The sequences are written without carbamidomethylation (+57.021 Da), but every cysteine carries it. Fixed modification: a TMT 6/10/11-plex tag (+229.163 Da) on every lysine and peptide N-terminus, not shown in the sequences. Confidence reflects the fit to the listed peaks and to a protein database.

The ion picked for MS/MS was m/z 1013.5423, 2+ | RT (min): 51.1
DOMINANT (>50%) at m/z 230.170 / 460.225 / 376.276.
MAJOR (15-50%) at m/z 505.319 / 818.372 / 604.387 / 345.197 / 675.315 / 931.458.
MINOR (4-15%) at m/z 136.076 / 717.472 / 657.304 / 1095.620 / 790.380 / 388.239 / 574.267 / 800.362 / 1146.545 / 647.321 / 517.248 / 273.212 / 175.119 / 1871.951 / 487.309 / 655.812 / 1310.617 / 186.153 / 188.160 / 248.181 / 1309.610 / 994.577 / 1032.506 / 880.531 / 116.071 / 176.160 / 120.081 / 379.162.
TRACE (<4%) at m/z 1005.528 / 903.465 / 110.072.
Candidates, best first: {"DDGGTE[Methyl]ITNYIVEK": "90%"}
Mods: methylation on E6
Backbone bonds with an ion: 13 of 13
Measured neutral mass: 2025.070 Da
Order taken from the database: none
Fragment ions: 376.276 (y1 +K), 505.319 (y2 +E), 604.387 (y3 +V), 717.472 (y4 +I), 880.531 (y5 +Y), 994.577 (y6 +N), 1095.620 (y7 +T), 345.197 (b1 +D), 460.225 (b2 +D), 517.248 (b3 +G), 574.267 (b4 +G), 675.315 (b5 +T), 818.372 (b6 +E[Methyl]), 931.458 (b7 +I), 1032.506 (b8 +T), 1146.545 (b9 +N), 1309.610 (b10 +Y), 487.309 (y2-H2O), 657.304 (b5-H2O), 800.362 (b6-H2O), 647.321 (a5), 790.380 (a6), 903.465 (a7), 379.162 (internal-TNY), 136.076 (immonium Y), 230.170 (intact tag), 1310.617 (b10 isotope)

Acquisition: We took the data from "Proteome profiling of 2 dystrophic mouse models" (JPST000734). Derived from Mus musculus. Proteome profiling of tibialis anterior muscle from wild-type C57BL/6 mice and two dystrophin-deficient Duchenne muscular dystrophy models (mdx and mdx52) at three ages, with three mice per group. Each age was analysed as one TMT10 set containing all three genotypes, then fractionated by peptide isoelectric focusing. Experimental condition: strain: C57BL/6 background; material: tibialis anterior muscle; health: mixed: healthy and Duchenne muscular dystrophy models; time: 80 weeks of age; multiplexed genotypes: wild type, mdx, mdx52 (3 mice each); fraction: IEF fraction 12. Protease for the digest: trypsin. MS2 spectra: HCD, acquired on Q Exactive.